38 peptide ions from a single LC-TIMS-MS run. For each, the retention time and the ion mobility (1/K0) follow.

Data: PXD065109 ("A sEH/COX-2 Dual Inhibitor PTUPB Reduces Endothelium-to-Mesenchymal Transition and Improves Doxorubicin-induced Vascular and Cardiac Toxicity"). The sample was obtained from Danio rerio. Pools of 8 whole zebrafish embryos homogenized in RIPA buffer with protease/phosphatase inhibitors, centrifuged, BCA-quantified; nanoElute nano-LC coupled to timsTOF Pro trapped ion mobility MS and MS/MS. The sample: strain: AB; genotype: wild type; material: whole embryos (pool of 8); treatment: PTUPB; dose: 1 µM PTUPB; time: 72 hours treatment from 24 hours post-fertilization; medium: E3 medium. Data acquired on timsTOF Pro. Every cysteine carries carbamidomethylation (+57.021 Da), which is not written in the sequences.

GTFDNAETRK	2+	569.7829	19.0	0.860
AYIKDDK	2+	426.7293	16.2	0.753
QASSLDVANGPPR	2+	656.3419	27.3	0.891
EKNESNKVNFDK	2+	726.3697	19.2	0.933
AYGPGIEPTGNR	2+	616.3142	26.7	0.875
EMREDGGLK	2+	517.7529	19.0	0.815
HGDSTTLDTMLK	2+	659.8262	32.1	0.926
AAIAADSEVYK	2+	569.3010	26.9	0.848
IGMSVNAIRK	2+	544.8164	28.5	0.856
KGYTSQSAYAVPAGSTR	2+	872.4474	25.4	1.050
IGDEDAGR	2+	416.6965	16.0	0.745
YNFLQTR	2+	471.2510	34.0	0.791
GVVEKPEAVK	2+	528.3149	21.5	0.905
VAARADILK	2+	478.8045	25.1	0.852
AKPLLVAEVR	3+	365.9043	31.9	0.710
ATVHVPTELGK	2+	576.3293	29.6	0.913
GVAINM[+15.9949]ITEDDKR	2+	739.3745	28.1	1.007
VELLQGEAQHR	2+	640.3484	26.7	0.934
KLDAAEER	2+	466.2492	16.5	0.797
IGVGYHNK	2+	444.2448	20.1	0.774
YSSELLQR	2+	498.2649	28.2	0.808
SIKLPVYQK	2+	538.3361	32.8	0.832
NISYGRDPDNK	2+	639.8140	20.3	0.897
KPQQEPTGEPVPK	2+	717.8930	21.0	0.938
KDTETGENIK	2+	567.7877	16.0	0.841
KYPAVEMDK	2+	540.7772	24.5	0.843
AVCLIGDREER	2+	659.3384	27.2	0.959
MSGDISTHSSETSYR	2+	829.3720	22.9	1.023
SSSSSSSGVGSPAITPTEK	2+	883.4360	26.5	1.028
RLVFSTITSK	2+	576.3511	34.2	0.863
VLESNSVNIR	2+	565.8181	27.9	0.855
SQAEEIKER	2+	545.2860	17.5	0.850
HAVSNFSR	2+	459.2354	18.6	0.786
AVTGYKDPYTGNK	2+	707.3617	23.7	0.968
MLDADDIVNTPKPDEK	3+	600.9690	62.7	0.865
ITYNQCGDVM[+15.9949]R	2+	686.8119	23.4	0.930
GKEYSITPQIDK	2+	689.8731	29.1	0.942
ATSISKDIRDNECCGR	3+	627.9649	22.6	0.860